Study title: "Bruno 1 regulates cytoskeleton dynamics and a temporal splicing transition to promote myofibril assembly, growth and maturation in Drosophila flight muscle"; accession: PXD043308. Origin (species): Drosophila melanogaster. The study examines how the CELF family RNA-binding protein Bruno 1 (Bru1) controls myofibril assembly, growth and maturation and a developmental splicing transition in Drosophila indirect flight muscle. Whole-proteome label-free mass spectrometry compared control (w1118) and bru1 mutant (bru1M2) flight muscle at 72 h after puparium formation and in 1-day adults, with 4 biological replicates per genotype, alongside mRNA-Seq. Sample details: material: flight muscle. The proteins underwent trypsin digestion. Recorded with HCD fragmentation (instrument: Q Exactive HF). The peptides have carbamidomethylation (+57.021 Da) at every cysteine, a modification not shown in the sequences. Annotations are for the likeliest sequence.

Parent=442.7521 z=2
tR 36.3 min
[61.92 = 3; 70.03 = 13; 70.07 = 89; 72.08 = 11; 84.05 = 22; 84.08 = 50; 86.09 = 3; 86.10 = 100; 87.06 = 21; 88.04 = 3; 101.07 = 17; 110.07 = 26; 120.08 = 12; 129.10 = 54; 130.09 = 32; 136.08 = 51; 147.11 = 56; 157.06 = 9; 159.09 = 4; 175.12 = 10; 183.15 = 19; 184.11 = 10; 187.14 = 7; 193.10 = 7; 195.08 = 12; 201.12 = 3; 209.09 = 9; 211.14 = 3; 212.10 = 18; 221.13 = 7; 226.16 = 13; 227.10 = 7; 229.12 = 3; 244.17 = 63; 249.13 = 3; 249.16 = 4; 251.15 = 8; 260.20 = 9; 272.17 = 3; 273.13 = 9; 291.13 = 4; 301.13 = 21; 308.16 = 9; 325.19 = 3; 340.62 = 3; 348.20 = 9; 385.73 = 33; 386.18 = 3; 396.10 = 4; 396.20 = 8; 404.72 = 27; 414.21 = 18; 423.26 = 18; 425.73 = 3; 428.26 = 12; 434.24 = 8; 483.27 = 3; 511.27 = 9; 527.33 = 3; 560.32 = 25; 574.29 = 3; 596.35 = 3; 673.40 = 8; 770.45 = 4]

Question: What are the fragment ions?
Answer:
147.11	y1 +K
260.20	y2 +L
423.26	y3 +Y
560.32	y4 +H
673.40	y5 +L
770.45	y6 +P
385.73	y6 2+
212.10	b2 +NP
325.19	b3 +L
129.10	y1-H2O
130.09	y1-NH3
195.08	b2-NH3
308.16	b3-NH3
87.06	a1
184.11	a2
434.24	p-NH3 2+
183.15	internal PL-CO
211.14	internal PL
251.15	internal LH
273.13	internal HY-CO
301.13	internal HY
348.20	internal PLH
414.21	internal LHY
511.27	internal PLHY
70.07	immonium P
84.08	immonium K-NH3
86.10	immonium L/I
110.07	immonium H
136.08	immonium Y

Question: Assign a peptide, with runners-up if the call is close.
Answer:
1. NPLHYLK | 0.99

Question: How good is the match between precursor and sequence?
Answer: The m/z should be 442.7531 in theory, so the error is -2.2 ppm.